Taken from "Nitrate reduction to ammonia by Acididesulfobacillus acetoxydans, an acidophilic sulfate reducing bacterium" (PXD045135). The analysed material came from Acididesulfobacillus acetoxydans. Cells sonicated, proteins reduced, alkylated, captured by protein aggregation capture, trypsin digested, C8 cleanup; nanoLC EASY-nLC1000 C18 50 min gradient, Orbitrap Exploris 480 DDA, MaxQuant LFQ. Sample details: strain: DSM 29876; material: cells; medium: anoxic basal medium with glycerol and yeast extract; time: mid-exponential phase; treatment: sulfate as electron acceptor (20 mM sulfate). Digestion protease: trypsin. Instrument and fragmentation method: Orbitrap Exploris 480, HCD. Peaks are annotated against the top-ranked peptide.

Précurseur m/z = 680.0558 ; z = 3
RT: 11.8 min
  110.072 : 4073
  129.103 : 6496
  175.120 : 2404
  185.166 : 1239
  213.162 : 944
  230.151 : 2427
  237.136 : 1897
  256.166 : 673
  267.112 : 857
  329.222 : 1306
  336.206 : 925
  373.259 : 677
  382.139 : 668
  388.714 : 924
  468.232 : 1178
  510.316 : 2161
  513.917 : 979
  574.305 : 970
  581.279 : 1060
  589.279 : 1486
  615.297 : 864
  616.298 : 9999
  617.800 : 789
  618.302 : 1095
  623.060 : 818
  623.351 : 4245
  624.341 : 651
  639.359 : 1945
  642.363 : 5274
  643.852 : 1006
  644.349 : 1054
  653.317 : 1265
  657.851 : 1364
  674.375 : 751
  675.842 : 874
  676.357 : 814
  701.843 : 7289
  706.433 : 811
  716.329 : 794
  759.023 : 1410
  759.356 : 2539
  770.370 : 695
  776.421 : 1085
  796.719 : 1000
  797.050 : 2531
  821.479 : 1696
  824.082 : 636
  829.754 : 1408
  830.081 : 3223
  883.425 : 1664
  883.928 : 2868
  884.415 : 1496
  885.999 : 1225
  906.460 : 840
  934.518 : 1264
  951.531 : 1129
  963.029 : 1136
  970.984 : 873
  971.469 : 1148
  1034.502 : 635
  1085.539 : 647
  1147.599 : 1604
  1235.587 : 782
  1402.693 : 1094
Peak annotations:
ion	m/z
y1	175.120
y12(2+)	706.433
y14(2+)	821.479
y15(2+)	885.999
y16(2+)	934.518
y16(3+)	623.351
y17(2+)	963.029
y17(3+)	642.363
p-NH3(3+)	674.375
Proposed sequence: IGPETEKAQVGRVQELKR, probability 0.90
Modified residues: none; Explained intensity: 17%; Backbone bonds with an ion: 6 of 17; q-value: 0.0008; Taxon: Acididesulfobacillus acetoxydans; Neutral mass: 2037.146 Da; Residues the ladder does not order: T5-E6, K7-K17
Looks chimeric with: TKVLKDHEPEHPAAEEEHEHVVR (4+), giving b2 230.151, b3 329.222, y3 373.259, y4 510.316, y5 639.359, y6 776.421, b8 951.531, y8 1034.502